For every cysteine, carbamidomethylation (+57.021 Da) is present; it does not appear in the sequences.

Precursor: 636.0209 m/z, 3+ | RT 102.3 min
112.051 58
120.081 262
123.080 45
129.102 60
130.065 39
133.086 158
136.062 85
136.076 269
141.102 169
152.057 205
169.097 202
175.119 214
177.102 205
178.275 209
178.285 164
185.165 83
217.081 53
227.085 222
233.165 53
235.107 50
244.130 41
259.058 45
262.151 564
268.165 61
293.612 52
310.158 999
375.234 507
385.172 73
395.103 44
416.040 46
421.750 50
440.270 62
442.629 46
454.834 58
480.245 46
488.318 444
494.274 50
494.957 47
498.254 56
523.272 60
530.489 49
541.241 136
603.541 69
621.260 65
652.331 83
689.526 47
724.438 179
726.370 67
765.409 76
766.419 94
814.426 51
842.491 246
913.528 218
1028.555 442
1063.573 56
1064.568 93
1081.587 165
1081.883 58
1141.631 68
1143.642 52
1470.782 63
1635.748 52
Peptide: APVPASELLDAK[+226.0776]ILSR - 90%
Elemental formula: C85H144N22O25S
Calculated monoisotopic mass: 1905.0394 Da
Share of listed intensity explained: 45%
Bond coverage: 11 of 15
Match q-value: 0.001
From protein: Plectin (Plec, Q9QXS1)
Species: Mus musculus
Peak assignments: 141.102 -> a2, 169.097 -> b2, 175.119 -> y1, 217.081 -> SE internal, 262.151 -> y2, 268.165 -> b3, 375.234 -> y3, 385.172 -> PASE internal, 421.750 -> y5^2, 488.318 -> y4, 498.254 -> PASEL internal, 541.241 -> DAK[+226.0776] internal, 652.331 -> b7, 765.409 -> b8, 766.419 -> b13^2, 842.491 -> y5, 913.528 -> y6, 1028.555 -> y7, 1064.568 -> b11, 1141.631 -> y8

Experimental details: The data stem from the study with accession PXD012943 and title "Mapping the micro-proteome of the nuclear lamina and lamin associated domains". The sample is from Mus musculus. Protein digestion was performed with trypsin. The instrument in this experiment was LTQ Orbitrap; ions were fragmented by HCD.